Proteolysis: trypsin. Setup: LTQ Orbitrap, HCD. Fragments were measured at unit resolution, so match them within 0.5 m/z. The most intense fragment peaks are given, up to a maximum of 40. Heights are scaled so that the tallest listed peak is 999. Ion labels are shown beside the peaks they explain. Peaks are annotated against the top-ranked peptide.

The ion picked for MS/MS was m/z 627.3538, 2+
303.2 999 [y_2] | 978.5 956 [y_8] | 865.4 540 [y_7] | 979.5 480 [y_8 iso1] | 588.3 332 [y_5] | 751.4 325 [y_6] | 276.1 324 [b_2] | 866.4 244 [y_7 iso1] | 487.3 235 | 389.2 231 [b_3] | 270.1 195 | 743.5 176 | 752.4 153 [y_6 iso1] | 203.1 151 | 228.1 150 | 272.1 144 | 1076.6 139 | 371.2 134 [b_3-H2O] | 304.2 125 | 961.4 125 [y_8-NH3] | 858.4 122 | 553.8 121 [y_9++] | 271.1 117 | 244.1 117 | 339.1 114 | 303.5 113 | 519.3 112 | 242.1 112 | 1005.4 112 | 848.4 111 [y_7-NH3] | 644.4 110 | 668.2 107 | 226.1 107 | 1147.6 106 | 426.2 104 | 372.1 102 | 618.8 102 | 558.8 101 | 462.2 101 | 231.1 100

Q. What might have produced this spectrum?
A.
1. FKLNYAVDKR 0.99